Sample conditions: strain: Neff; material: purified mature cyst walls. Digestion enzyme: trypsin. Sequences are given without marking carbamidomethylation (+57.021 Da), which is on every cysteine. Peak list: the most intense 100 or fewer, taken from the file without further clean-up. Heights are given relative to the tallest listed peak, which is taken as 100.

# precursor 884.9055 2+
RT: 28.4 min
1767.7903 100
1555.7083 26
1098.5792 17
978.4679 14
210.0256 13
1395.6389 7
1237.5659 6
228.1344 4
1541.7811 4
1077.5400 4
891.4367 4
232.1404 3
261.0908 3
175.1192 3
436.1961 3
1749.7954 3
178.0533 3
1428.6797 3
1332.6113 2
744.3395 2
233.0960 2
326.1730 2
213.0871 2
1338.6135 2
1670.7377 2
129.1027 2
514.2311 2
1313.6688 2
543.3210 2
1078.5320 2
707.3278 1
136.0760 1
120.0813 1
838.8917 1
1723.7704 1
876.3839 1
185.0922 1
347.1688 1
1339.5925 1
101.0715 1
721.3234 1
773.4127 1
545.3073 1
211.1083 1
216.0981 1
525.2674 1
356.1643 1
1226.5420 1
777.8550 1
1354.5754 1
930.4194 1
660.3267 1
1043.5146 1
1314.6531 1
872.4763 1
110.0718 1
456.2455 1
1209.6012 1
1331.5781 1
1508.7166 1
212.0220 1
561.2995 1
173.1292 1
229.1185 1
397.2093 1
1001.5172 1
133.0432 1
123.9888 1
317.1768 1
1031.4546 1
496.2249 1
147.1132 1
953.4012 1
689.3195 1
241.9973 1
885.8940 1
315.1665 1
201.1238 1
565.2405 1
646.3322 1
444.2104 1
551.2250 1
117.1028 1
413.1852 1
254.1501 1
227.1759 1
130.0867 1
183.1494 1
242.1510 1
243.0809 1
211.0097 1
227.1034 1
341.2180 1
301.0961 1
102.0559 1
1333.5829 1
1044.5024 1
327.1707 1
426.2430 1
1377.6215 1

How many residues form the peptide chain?
Length: 16 residues.

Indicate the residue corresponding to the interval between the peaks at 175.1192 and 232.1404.
The peaks are 57.0212 apart, matching glycine (G) with residue mass 57.0215.

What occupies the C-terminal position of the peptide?
R, that is, arginine.

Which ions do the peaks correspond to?
ion	m/z
y1	175.12
y2	232.14
y3	347.17
y5	561.30
y6	721.32
y8	891.44
y9	978.47
y10	1077.54
y11	1237.57
y12	1338.61
y13	1395.64
y14	1508.72
b2	261.09
y13-H2O	1377.62
y13-H2O 2+	689.32
b2-H2O	243.08
b3-H2O	356.16
b4-H2O	413.19
b5-H2O	514.23
a1	102.06
a2	233.10
precursor-NH3 2+	876.38
Imm-C(cam)	133.04

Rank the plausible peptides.
EMLGTCVSLGCTIDGR
Estimated confidence: 99%
Other candidates: none

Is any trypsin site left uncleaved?
Count: 0.